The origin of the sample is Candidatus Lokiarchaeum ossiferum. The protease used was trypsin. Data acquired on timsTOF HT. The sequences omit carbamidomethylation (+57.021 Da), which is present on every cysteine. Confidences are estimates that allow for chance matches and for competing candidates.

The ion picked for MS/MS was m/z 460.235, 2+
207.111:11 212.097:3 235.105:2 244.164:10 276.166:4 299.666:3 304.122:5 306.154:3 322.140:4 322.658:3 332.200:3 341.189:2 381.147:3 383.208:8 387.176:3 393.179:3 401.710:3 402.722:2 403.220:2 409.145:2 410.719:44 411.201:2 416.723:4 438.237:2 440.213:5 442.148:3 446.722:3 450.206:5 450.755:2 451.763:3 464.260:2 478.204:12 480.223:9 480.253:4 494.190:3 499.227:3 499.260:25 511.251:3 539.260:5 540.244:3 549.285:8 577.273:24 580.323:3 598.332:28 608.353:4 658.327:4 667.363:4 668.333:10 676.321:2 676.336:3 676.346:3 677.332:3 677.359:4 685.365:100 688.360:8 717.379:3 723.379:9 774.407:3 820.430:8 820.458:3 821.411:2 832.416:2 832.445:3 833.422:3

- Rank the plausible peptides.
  {"SFSVSHQK": 0.98}

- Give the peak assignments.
  685.365 -> y6, 598.332 -> y5, 499.260 -> y4, 207.111 -> a2, 668.333 -> y6-NH3, 322.140 -> b3, 416.723 -> y7 2+, 667.363 -> y6-H2O, 387.176 -> b7 2+, 832.445 -> y7, 299.666 -> y5 2+, 580.323 -> y5-H2O, 235.105 -> b2, 411.201 -> internal SVSH

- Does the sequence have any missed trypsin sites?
  It has none.

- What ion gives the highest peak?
  The identity of the m/z 685.365 peak is y6: the last 6 residues (SVSHQK), charge 1+.